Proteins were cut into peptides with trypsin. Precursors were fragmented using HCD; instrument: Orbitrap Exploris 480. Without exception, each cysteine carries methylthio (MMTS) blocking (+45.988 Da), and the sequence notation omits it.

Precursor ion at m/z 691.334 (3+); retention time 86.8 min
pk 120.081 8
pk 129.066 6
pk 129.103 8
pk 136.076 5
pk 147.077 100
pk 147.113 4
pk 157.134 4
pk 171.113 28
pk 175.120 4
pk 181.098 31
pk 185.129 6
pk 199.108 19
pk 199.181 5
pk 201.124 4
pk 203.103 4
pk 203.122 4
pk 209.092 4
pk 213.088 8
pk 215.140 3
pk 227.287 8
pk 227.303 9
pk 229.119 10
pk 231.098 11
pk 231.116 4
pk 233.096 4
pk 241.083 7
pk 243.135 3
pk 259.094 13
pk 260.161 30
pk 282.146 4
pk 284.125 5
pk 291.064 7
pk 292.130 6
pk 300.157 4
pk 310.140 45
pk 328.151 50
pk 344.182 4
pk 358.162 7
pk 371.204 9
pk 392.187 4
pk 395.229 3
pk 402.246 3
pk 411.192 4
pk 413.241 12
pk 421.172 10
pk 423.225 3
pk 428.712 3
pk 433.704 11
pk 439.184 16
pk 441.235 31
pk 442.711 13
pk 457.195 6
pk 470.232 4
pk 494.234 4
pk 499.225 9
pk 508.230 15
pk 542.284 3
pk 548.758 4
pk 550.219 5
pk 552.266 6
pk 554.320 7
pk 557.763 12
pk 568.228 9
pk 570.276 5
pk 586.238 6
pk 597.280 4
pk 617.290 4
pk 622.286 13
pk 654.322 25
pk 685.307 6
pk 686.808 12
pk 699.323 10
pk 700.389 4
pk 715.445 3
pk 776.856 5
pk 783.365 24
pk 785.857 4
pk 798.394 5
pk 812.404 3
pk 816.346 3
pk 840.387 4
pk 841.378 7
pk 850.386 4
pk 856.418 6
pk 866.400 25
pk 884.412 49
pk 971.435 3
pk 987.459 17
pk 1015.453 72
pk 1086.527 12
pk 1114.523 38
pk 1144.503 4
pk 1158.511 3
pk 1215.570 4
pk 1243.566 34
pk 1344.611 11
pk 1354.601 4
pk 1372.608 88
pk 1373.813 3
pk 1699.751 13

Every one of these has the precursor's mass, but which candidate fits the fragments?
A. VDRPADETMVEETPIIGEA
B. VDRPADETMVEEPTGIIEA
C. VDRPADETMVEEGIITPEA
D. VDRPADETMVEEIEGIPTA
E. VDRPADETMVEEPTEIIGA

E
Matched ions (b and y): 16 for A, 16 for B, 15 for C, 15 for D and 20 for E.

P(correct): 99%
Marked peaks: 147.077 [y2]; 1372.608 [b12]; 1015.453 [b9]; 328.151 [internal-EPT]; 884.412 [b8]; 310.140 [internal-EPT-H2O]; 1114.523 [b10]; 1243.566 [b11]; 181.098 [internal-PT-H2O]; 441.235 [internal-PTEI]; 260.161 [y3]; 171.113 [internal-IG]; 654.322 [b6]; 866.400 [b8-H2O]; 783.365 [b7]; 199.108 [internal-PT]; 987.459 [a9]; 508.230 [b9²⁺]; 622.286 [b11²⁺]; 442.711 [b8²⁺]; 1699.751 [b15]; 259.094 [internal-EE]; 686.808 [b12²⁺]; 413.241 [internal-EIIG]; 557.763 [b10²⁺]; 1086.527 [a10]; 1344.611 [a12]; 231.098 [internal-ET]; 433.704 [b8-H2O²⁺]; 229.119 [internal-VE]; 371.204 [b3]; 499.225 [b9-H2O²⁺]; 213.088 [internal-ET-H2O]; 358.162 [internal-VEE]; 554.320 [internal-PTEII]; 241.083 [internal-EE-H2O]; 841.378 [b15-H2O²⁺]; 457.195 [internal-EEPT]; 129.066 [y2-H2O]; 856.418 [a8]; 284.125 [internal-PAD]; 776.856 [b14-H2O²⁺]; 201.124 [internal-VE-CO]; 392.187 [b7²⁺]; 1215.570 [a11]; 231.116 [internal-MV]; 785.857 [b14²⁺]; 850.386 [b15²⁺]; 700.389 [y7]; 1354.601 [b12-H2O]; 203.103 [internal-ET-CO]; 344.182 [internal-TEI]; 548.758 [b10-H2O²⁺]; 203.122 [internal-MV-CO]; 233.096 [internal-TM]; 243.135 [internal-EI]; 215.140 [internal-EI-CO]